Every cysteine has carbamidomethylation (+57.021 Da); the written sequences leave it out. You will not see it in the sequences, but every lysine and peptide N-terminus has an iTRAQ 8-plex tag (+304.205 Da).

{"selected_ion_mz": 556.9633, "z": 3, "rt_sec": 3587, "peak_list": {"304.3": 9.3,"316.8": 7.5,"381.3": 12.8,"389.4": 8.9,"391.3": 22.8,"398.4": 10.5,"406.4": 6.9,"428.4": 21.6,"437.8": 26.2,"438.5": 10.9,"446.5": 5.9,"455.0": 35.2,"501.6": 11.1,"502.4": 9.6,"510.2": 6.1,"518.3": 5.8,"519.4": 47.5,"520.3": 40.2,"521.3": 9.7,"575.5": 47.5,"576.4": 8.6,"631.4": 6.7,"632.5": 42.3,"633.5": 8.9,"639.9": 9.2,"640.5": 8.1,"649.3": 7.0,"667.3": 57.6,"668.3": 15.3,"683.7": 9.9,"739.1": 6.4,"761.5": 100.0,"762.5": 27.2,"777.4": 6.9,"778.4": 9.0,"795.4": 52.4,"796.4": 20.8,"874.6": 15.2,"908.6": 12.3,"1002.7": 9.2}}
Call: TLLELQM[+15.9949]ESER, confident, 99%
Calculated monoisotopic mass: 1667.8707 Da
Precursor error: -1.6 ppm
Share of listed intensity explained: 87%
Cleavages seen: 8 of 10
Protein match: GRB10 interacting GYF protein 1 (Gigyf1, A0ABK0LD97)
Order not fixed by the main ion series: E10-R11
Ions assigned:
761.5: b4
667.3: y5
795.4: y6
519.4: b2 or y8²⁺
575.5: b7²⁺
632.5: b3 or y10²⁺
520.3: y4
455.0: y7²⁺
762.5: b4 13C
437.8: b5²⁺
391.3: y3
796.4: y6 13C
668.3: y5 13C
874.6: b5
381.3: b4²⁺
908.6: y7
398.4: y6²⁺
683.7: b9²⁺
521.3: y4 13C
304.3: y2
639.9: b8²⁺
1002.7: b6
778.4: y6-NH3
389.4: y6-H2O²⁺
316.8: b3²⁺
649.3: y5-H2O
777.4: y6-H2O
406.4: b1
739.1: b10-H2O²⁺

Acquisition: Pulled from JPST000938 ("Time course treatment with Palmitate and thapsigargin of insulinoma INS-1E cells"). The biological source of the sample is Rattus rattus. Rat INS-1E insulinoma cells were treated with palmitate or thapsigargin over a time course (0, 4, 16, 24 h) in biological duplicate, each set labelled with iTRAQ 8-plex. The study maps the beta-cell proteome response to lipotoxicity and ER stress. Experimental condition: material: INS-1E insulinoma cells; strain: INS-1E. For digestion, trypsin was used. Mass spectrometer LTQ Orbitrap Velos, fragmentation CID. Fragment m/z values are accurate only to about 0.5.